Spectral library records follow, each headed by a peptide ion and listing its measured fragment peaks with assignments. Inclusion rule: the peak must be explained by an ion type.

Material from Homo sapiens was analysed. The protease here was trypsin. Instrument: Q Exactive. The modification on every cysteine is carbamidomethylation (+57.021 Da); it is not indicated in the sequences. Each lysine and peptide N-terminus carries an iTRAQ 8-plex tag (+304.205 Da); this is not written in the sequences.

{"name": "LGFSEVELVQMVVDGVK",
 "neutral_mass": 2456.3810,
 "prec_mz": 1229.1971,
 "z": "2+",
 "ms2": [[418.294,68,"b1+"],[451.314,100,"y1+"],[475.317,11,"b2+"],[607.404,33,"y3+"],[838.458,35,"b5+"],[937.526,14,"b6+"],[1179.653,35,"b8+"]]}
Estimated probability: 99%

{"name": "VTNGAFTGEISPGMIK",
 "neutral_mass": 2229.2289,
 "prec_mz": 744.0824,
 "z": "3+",
 "ms2": [[102.055,13,"imm. E"],[155.081,40,"internal-PG"],[159.076,15,"internal-TG"],[187.072,15,"internal-GE"],[201.124,12,"internal-IS"],[242.113,16,"internal-SPG"],[286.122,27,"internal-PGM"],[305.209,22,"intact tag"],[404.279,54,"b1+"],[425.261,24,"y5++"],[451.315,100,"y1+"],[505.328,11,"b2+"],[564.401,38,"y2+"],[619.370,15,"b3+"],[676.391,31,"b4+"],[695.442,13,"y3+"],[719.437,13,"a5+"],[747.428,73,"b5+"],[752.463,24,"y4+"],[849.515,56,"y5+"],[894.495,32,"b6+"],[936.546,17,"y6+"],[1181.610,37,"b9+"]]}
Estimated probability: 99%